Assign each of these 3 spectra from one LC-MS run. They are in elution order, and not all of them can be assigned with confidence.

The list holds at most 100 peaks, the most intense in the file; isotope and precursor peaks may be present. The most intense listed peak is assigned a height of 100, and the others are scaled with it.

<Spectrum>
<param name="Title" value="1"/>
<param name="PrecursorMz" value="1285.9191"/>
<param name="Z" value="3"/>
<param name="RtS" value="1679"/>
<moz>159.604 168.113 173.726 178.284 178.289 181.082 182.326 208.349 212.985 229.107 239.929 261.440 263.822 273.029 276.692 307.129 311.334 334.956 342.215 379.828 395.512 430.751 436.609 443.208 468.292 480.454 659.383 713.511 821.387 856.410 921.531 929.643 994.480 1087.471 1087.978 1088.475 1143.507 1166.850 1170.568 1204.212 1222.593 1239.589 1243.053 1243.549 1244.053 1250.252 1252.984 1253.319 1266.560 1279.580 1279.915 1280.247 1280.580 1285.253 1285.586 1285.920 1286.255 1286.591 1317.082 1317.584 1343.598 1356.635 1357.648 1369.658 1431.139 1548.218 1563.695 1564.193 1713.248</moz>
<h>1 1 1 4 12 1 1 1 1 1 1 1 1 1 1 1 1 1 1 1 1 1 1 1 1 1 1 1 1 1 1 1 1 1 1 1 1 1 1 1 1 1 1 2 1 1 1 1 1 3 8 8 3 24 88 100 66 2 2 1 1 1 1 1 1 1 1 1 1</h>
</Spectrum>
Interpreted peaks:
856.41: y7
1170.57: y10
1356.64: y12
1087.47: y18 2+
1243.05: y21 2+
1563.70: y26 2+
1713.25: y29 2+
994.48: b9
1222.59: b11
1369.66: b12
1279.58: prec-NH3 3+
1285.25: prec 3+
1087.98: y18 2+ M+1
1088.48: y18 2+ M+2
1243.55: y21 2+ M+1
1244.05: y21 2+ M+2
1279.92: prec-NH3 3+ M+1
1280.25: prec-NH3 3+ M+2
1280.58: prec-NH3 3+ M+3
1285.59: prec 3+ M+1
1285.92: prec 3+ M+2
1286.26: prec 3+ M+3
1357.65: y12 M+1
1564.19: y26 2+ M+1
Rank 1: LMLANGQHEVEFPVDQC[Carbamidomethyl]MNFHADNLSLHENGMR via the M+2 peak
Confidence in the match: high
Modifications: carbamidomethylation on C17
Calculated monoisotopic mass: 3852.7229 Da
Bond coverage: 9 of 32
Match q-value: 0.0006
Organism: Escherichia coli
Observed mass: 3854.735 Da (M+2 peak)

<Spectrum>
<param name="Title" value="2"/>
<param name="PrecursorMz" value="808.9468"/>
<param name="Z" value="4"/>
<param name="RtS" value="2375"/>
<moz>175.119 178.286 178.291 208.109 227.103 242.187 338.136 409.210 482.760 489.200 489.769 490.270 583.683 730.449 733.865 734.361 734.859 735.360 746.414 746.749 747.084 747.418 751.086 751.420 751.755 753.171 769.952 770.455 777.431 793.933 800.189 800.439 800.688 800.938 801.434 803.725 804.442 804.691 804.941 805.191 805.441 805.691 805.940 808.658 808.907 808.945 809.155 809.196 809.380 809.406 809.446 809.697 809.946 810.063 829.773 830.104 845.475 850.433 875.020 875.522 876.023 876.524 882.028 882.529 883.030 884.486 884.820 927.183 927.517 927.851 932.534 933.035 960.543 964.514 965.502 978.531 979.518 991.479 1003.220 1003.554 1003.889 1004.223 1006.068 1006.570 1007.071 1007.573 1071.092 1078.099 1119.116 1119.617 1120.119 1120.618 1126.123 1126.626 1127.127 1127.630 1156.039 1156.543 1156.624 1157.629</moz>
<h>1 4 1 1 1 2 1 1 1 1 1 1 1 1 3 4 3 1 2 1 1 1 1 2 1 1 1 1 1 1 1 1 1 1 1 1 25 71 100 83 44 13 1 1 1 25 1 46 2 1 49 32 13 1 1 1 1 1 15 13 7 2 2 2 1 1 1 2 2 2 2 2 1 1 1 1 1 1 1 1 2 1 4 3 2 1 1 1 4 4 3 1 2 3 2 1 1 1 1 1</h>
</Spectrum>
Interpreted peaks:
175.12: y1
730.45: y6
845.48: y7
1156.62: y10
769.95: y13 2+
875.02: y15 2+
583.68: y15 3+
932.53: y16 2+
1006.07: y17 2+
1126.12: y19 2+
751.09: y19 3+
884.49: y22 3+
927.18: y23 3+
1003.22: y25 3+
208.11: b2-H2O
338.14: b3-NH3
964.51: b8-H2O
965.50: b8-NH3
482.76: b8-H2O 2+
733.87: b12-H2O 2+
734.36: b12-NH3 2+
804.44: prec-H2O 4+
804.69: prec-NH3 4+
808.95: prec 4+
227.10: int. PE
734.86: b12-NH3 2+ M+1
735.36: b12-NH3 2+ M+2
751.42: y19 3+ M+1
751.76: y19 3+ M+2
770.46: y13 2+ M+1
804.94: prec-NH3 4+ M+1
805.19: prec-NH3 4+ M+2
805.44: prec-NH3 4+ M+3
809.20: prec 4+ M+1
809.45: prec 4+ M+2
809.70: prec 4+ M+3
875.52: y15 2+ M+1
876.02: y15 2+ M+2
876.52: y15 2+ M+3
884.82: y22 3+ M+1
927.52: y23 3+ M+1
927.85: y23 3+ M+2
933.04: y16 2+ M+1
1003.55: y25 3+ M+1
1003.89: y25 3+ M+2
1004.22: y25 3+ M+3
1006.57: y17 2+ M+1
1007.07: y17 2+ M+2
1007.57: y17 2+ M+3
1126.63: y19 2+ M+1
1127.13: y19 2+ M+2
1127.63: y19 2+ M+3
1157.63: y10 M+1
Rank 1: QPEVKEE[Methyl]KPE[Methyl]FDPILLRPVDDLELTVR
Confidence in the match: very low
Alternatives: QPEVKE[Methyl]EKPE[Methyl]FDPILLRPVDDLELTVR (very low)
These differ only in where the modification sits.
Observed mass: 3231.758 Da

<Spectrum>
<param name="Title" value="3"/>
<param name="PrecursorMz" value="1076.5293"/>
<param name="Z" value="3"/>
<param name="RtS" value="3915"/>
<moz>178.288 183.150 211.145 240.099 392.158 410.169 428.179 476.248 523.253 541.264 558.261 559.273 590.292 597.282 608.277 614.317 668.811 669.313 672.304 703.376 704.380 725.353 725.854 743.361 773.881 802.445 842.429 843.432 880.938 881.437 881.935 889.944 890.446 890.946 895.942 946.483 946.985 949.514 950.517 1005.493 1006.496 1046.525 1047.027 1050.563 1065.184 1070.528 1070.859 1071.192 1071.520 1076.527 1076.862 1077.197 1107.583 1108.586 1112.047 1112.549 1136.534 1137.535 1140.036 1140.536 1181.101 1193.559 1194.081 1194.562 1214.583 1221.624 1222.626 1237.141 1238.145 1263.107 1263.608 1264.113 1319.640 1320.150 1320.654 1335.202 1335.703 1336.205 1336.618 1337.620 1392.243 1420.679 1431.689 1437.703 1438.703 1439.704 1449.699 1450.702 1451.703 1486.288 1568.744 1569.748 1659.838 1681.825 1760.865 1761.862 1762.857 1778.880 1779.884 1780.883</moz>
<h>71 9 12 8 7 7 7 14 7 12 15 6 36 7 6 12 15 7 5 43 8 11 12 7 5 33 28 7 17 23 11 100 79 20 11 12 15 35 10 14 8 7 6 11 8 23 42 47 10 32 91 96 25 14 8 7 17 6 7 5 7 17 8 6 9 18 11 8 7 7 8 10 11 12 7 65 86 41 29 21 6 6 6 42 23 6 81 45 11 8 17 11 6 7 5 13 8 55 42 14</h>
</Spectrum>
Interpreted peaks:
476.25: y4
590.29: y5
703.38: y6
802.45: y7
949.51: y8
1050.56: y9
1107.58: y10
1221.62: y11
1437.70: y13
1568.74: y14
1681.83: y15
1778.88: y16
889.94: y16 2+
946.48: y17 2+
1046.53: y19 2+
1112.05: y20 2+
614.32: b5
743.36: b6
842.43: b7
1005.49: b8
1136.53: b9
1193.56: b10
597.28: b10 2+
1336.62: b11
668.81: b11 2+
1449.70: b12
725.35: b12 2+
773.88: b13 2+
1659.84: b14
895.94: b15 2+
1140.04: b20 2+
1263.11: b22 2+
1319.64: b23 2+
1420.68: y13-NH3
1760.87: y16-H2O
1761.86: y16-NH3
880.94: y16-H2O 2+
881.44: y16-NH3 2+
1431.69: b12-H2O
1070.53: prec-H2O 3+
1076.53: prec 3+
183.15: int. IP-CO
211.15: int. IP
558.26: int. PLMTD
672.30: int. PLMTDN
669.31: b11 2+ M+1
704.38: y6 M+1
725.85: b12 2+ M+1
843.43: b7 M+1
881.94: y16-NH3 2+ M+1
890.45: y16 2+ M+1
890.95: y16 2+ M+2
946.99: y17 2+ M+1
950.52: y8 M+1
1006.50: b8 M+1
1047.03: y19 2+ M+1
1070.86: prec-H2O 3+ M+1
1071.19: prec-H2O 3+ M+2
1071.52: prec-H2O 3+ M+3
1076.86: prec 3+ M+1
1077.20: prec 3+ M+2
1108.59: y10 M+1
1112.55: y20 2+ M+1
1137.54: b9 M+1
1140.54: b20 2+ M+1
1194.56: b10 M+1
1222.63: y11 M+1
1263.61: b22 2+ M+1
1264.11: b22 2+ M+2
1320.15: b23 2+ M+1
1320.65: b23 2+ M+2
1337.62: b11 M+1
1438.70: y13 M+1
1439.70: y13 M+2
1450.70: b12 M+1
1451.70: b12 M+2
1569.75: y14 M+1
1762.86: y16-NH3 M+1
1779.88: y16 M+1
1780.88: y16 M+2
Rank 1: DIKEQEVYMGE[Methyl]IPLMTDNGTFVINGTE[Methyl]R
Confidence in the match: high
Modifications: methylation on E11 and methylation on E27
Calculated monoisotopic mass: 3226.5526 Da
Bond coverage: 19 of 27
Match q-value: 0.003
Organism: Escherichia coli
Observed mass: 3226.566 Da

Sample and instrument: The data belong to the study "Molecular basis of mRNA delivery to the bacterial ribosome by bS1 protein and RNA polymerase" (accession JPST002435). This sample is of Escherichia coli origin. The study examines how the 30S ribosomal subunit is recruited to mRNAs by ribosomal protein bS1 and RNA polymerase, combining cryo-EM, single-molecule fluorescence and whole-cell cross-linking mass spectrometry. These runs are peptide size-exclusion fractions of one cross-linked E. coli sample enriched by RNA polymerase (RpoB) pull-down, each injected once or twice. Sample details: fraction: peptide SEC fraction 6. Proteins were digested with trypsin. Peptides were fragmented with HCD and the spectra were recorded on Orbitrap Fusion Lumos.